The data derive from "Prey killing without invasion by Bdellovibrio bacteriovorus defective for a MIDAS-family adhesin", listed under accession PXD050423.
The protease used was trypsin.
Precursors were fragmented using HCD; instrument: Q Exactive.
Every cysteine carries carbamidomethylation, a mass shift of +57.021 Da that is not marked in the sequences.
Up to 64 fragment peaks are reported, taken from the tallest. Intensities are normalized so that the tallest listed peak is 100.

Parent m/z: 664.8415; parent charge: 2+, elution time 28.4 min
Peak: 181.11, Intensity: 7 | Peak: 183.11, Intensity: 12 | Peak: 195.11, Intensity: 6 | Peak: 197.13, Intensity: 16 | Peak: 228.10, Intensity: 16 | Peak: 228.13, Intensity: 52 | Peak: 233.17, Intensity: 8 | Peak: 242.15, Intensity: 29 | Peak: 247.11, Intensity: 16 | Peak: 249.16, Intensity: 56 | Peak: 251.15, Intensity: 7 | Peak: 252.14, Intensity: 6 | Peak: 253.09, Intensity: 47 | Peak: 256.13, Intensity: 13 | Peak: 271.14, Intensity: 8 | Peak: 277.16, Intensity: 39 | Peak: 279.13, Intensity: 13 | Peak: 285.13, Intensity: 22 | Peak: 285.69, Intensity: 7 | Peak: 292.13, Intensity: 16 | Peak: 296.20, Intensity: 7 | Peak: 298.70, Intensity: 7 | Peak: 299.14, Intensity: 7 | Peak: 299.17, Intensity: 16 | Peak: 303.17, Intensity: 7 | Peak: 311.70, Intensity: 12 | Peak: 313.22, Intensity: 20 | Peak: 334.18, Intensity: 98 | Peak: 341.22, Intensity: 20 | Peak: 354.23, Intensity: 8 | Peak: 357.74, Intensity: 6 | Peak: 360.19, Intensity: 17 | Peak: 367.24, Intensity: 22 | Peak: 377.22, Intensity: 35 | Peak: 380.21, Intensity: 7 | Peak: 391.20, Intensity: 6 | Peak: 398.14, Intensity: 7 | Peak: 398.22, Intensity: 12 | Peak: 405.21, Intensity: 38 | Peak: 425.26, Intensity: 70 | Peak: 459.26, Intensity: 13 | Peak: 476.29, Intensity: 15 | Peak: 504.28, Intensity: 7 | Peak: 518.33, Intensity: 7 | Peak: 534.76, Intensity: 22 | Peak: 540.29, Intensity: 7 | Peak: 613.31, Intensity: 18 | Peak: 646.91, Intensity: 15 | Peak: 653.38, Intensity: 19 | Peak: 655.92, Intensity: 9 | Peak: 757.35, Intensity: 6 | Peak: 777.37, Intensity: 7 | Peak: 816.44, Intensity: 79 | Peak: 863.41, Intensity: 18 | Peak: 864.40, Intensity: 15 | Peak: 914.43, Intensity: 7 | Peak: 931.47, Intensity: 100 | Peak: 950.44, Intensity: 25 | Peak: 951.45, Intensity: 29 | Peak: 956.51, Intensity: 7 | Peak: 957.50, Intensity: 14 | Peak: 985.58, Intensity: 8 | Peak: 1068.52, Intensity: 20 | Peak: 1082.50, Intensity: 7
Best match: LFHDYLDLHR
Chance of being right: 0.99
Chemical formula: C62H89N17O16 | Error: +0.8 ppm | Explained intensity: 27% | Cleavages seen: 6 of 9 | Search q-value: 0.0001 | Measured neutral mass: 1327.668 Da
Identified fragments: 233.17 -> a2, 380.21 -> b3-H2O, 398.22 -> b3, 425.26 -> y3, 534.76 -> y8 2+, 540.29 -> y4, 653.38 -> y5, 816.44 -> y6, 914.43 -> y7-NH3, 931.47 -> y7, 1068.52 -> y8